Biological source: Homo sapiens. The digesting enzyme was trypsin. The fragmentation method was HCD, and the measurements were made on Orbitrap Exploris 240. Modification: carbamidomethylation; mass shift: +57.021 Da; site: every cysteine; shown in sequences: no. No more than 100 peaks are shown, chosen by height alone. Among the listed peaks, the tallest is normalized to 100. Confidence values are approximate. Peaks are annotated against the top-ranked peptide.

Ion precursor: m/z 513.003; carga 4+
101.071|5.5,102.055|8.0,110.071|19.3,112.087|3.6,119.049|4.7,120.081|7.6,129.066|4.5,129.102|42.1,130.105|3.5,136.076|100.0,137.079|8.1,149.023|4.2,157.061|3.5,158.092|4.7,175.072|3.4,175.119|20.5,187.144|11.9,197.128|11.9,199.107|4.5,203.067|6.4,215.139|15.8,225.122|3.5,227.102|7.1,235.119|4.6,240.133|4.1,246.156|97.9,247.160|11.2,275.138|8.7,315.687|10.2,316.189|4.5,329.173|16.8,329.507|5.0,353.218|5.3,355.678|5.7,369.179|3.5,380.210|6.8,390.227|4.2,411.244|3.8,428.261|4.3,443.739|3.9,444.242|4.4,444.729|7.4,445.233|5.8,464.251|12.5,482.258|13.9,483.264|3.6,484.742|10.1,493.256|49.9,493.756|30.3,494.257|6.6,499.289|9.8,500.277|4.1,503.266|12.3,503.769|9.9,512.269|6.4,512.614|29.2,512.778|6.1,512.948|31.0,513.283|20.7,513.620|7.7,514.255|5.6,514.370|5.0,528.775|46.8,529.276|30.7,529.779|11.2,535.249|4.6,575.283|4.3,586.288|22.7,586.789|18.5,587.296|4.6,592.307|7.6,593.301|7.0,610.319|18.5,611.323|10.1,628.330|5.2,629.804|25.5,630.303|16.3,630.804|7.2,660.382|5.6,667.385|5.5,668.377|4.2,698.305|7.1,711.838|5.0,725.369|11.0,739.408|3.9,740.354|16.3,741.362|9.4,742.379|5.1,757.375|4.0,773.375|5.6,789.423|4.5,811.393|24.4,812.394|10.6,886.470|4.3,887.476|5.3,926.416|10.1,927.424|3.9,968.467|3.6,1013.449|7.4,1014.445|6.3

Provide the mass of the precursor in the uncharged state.
2047.983 Da, the result of (m/z minus 1.00728) times 4.

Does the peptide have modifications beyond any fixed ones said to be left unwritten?
No, none to report.

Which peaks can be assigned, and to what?
y1 = 175.12; y2 = 246.16; y5++ = 315.69; y6++ = 380.21; y7++ = 444.73; y8++ = 493.26; y8+++ = 329.17; y9++ = 528.78; y10++ = 586.29; y11++ = 629.80; b5 = 628.33; y1-NH3 = 158.09; y6-NH3 = 742.38; y8-NH3++ = 484.74; b2-H2O = 225.12; b3-H2O = 353.22; b4-H2O = 482.26; b5-H2O = 610.32; b6-H2O = 773.38; a1 = 102.06; a2 = 215.14; int. SD-CO = 175.07; int. PE-CO = 199.11; int. SD = 203.07; int. PE = 227.10; int. LKEQ = 499.29; int. PEEIRD = 740.35; immonium Q = 101.07; immonium R-NH3 = 112.09; immonium Y = 136.08; immonium Y M+1 = 137.08; y2 M+1 = 247.16; y5++ M+1 = 316.19; y8+++ M+1 = 329.51; y7++ M+1 = 445.23; b4-H2O M+1 = 483.26; y8++ M+1 = 493.76; y8++ M+2 = 494.26; y9++ M+1 = 529.28; y9++ M+2 = 529.78; y10++ M+1 = 586.79; y10++ M+2 = 587.30; b5-H2O M+1 = 611.32; y11++ M+1 = 630.30; y11++ M+2 = 630.80; int. PEEIRD M+1 = 741.36

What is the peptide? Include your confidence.
ELKEQYSDAPEEIRDAR, almost certain, 99%

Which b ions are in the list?
b5.